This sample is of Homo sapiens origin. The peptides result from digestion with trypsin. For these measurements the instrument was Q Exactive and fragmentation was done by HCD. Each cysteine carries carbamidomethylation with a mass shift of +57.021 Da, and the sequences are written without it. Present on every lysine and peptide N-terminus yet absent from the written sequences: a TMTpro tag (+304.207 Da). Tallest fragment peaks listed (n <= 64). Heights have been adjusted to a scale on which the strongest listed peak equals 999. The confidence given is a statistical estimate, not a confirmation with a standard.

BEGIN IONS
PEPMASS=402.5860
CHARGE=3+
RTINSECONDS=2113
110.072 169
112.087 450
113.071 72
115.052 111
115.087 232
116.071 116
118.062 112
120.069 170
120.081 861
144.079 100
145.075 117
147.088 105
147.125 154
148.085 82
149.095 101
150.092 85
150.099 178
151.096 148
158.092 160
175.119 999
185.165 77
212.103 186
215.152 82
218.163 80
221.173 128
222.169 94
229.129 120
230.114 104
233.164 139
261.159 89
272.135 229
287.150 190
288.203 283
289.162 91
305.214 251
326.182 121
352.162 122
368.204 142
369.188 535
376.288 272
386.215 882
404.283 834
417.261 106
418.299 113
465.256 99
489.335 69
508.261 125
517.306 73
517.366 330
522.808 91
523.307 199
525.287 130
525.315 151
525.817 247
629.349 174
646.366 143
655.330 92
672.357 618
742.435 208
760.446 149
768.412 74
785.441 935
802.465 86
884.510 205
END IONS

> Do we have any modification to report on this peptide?
Modifications to report: none.

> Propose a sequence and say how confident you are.
VLRFPNR - 0.95

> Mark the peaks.
175.12 y1, 785.44 y6-NH3, 386.22 y3, 120.08 F immonium, 404.28 b1, 672.36 y5-NH3, 369.19 y3-NH3, 112.09 R-NH3 immonium, 517.37 b2, 376.29 a1, 305.21 cleaved tag, 272.14 y2-NH3, 212.10 int(PN), 158.09 y1-NH3, 368.20 y3-H2O, 417.26 int(LRF), 289.16 y2, 802.47 y6

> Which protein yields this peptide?
5-taurinomethyluridine-[tRNA] synthase subunit MTO1, mitochondrial (MTO1, Q9Y2Z2), residues 322 to 328.

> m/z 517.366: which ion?
That peak, m/z 517.366, is b2: the first 2 residues (VL), charge 1+.